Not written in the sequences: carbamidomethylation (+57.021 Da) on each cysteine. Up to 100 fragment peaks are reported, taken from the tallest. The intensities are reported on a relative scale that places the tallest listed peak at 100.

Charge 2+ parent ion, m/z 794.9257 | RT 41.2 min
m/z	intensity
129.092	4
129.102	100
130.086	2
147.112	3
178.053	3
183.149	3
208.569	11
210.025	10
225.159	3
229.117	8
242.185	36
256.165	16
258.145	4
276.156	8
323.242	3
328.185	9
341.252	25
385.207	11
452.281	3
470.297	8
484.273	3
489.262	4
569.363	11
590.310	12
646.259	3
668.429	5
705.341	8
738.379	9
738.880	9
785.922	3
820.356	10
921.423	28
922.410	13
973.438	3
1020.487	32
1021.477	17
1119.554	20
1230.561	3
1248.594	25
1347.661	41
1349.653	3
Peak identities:
147.11: y1
276.16: y2
489.26: y4
590.31: y5
705.34: y6
820.36: y7
921.42: y8
1020.49: y9
1119.55: y10
1248.59: y11
1347.66: y12
738.38: y13++
242.19: b2
341.25: b3
470.30: b4
569.36: b5
668.43: b6
129.10: y1-H2O
130.09: y1-NH3
258.15: y2-H2O
1230.56: y11-H2O
225.16: b2-NH3
323.24: b3-H2O
452.28: b4-H2O
785.92: prec-H2O++
229.12: VE internal
328.19: VEV internal
738.88: y13++ iso1
Top hit: LKVEVVTDDTNVEK - confident
Modifications: none | Elemental formula: C68H117N17O26 | Monoisotopic mass: 1587.8356 Da | Mass error: +0.8 ppm | Explained intensity: 81% | Bonds covered: 12 of 13 | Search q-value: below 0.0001 | Protein: Nitrogen regulatory protein P-II (RAM_09850, A0A9R0NTP1) | Species: Amycolatopsis mediterranei | Neutral mass: 1587.837 Da

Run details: The sample analysed here came from Amycolatopsis mediterranei S699. The sample: material: cells. Proteolysis: trypsin. The data come from Q Exactive.